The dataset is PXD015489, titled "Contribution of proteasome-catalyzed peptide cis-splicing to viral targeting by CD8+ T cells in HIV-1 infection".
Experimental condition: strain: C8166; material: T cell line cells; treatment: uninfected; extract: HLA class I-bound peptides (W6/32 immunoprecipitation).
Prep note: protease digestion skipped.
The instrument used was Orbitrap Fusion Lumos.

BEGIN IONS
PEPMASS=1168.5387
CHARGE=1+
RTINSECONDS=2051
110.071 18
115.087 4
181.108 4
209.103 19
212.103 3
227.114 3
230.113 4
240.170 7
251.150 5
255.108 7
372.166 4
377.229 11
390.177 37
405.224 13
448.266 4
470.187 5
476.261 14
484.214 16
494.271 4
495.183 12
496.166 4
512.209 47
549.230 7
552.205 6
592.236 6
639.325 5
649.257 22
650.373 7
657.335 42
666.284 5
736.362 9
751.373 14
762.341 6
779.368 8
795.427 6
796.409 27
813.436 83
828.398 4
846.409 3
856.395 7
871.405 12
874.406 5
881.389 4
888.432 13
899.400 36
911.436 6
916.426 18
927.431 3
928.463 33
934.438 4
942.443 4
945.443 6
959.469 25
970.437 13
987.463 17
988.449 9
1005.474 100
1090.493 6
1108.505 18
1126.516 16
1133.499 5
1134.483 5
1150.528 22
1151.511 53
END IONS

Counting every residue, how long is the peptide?
It has 10 residues.

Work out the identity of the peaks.
immonium H (110.07), int(HA-28) (181.11), int(HA) (209.10), int(LH) (251.15), y3-18 (372.17), y3 (390.18), int(PGLH) (405.22), int(PGLHA) (476.26), a4 (484.21), b4 (512.21), b5-17 (592.24), b6-17 (649.26), y6 (657.34), b6 (666.28), a7 (751.37), b7-17 (762.34), b7 (779.37), y7-17 (796.41), y7 (813.44), a8 (888.43), b8-17 (899.40), y8-17 (911.44), b8 (916.43), y8 (928.46), a9 (959.47), b9-17 (970.44), b9 (987.46), prec-18 (1150.53), prec-17 (1151.51)

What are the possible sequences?
(pyro)-QEDRPGLHAY
Certainty: 99%

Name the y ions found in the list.
y3, y6, y7 and y8.

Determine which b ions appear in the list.
b4, b6, b7, b8 and b9.